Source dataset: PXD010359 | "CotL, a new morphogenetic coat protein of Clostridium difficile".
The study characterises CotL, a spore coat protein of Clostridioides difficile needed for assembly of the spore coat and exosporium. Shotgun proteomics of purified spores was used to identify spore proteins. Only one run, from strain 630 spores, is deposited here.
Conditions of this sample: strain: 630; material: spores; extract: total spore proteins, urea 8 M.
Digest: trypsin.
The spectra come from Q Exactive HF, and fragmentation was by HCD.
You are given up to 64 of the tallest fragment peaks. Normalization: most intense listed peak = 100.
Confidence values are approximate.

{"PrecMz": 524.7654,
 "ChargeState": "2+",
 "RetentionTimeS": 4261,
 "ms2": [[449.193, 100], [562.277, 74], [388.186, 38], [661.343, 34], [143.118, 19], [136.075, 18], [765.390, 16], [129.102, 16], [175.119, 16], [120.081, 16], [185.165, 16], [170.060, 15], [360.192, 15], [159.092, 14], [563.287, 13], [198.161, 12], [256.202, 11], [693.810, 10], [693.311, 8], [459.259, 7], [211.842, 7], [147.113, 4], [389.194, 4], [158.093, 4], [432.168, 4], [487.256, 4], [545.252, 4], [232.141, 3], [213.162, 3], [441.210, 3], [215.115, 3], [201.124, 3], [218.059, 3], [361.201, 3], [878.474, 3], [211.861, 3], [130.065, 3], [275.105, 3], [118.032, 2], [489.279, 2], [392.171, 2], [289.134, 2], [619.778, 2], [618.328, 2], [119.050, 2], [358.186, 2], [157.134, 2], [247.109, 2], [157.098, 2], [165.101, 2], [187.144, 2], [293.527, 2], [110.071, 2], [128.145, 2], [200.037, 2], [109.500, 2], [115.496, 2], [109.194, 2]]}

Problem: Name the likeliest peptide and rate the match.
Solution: (-17.03)-QYIVIGC(+57.02)GR 0.99

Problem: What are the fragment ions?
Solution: 175.119 -> y1+, 232.141 -> y2+, 392.171 -> y3+, 449.193 -> y4+, 562.277 -> y5+, 661.343 -> y6+, 275.105 -> b2+, 388.186 -> b3+, 487.256 -> b4+, 158.093 -> y1-NH3+, 215.115 -> y2-NH3+, 432.168 -> y4-NH3+, 545.252 -> y5-NH3+, 247.109 -> a2+, 360.192 -> a3+, 459.259 -> a4+, 185.165 -> int(IV-CO), 213.162 -> int(IV), 218.059 -> int(GC(+57.02)), 136.075 -> imm(Y)

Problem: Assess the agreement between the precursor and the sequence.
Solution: Theoretical m/z = 524.7659, thus error = -0.9 ppm.

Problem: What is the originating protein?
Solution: Regulator of K+ conductance (CD630_06970, Q189P2), residues 3 to 11.

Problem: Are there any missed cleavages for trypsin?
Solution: There are none.

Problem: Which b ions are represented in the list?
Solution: b2, b3 and b4.